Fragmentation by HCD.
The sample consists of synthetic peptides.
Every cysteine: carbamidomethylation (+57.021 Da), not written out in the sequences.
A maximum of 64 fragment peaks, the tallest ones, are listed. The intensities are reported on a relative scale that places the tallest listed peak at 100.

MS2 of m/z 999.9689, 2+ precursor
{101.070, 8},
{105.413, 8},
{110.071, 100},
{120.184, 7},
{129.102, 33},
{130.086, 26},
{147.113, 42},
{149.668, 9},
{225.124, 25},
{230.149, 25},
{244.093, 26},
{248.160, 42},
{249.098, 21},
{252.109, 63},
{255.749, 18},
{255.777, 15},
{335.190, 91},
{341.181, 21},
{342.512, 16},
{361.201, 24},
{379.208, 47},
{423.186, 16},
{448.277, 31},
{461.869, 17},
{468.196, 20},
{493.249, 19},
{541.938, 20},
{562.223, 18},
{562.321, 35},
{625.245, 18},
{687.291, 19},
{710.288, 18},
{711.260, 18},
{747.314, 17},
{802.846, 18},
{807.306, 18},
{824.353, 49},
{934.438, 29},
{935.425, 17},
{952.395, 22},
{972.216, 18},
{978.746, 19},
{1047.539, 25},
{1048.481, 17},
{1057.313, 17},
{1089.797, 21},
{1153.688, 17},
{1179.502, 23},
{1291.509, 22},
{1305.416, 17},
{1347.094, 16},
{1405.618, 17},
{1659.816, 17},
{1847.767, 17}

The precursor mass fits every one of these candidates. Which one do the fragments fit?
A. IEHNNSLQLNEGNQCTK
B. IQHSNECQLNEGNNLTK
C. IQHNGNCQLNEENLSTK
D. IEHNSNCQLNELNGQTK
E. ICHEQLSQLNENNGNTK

The peptide is IQHNGNCQLNEENLSTK (C). b and y ions matched in the spectrum: 2 for A, 3 for B, 11 for C, 2 for D and 2 for E.

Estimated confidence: 0.99
Annotation: 101.070: Q immonium; 110.071: H immonium; 129.102: y1-H2O; 130.086: y1-NH3; 147.113: y1; 225.124: b2-NH3; 230.149: y2-H2O; 244.093: NE internal; 248.160: y2; 252.109: HN internal; 335.190: y3; 361.201: b3-H2O; 379.208: b3; 448.277: y4; 468.196: b8-NH3++; 493.249: b4; 562.321: y5; 807.306: b7-NH3; 824.353: b7; 934.438: y8; 952.395: b8; 1047.539: y9; 1048.481: b9-NH3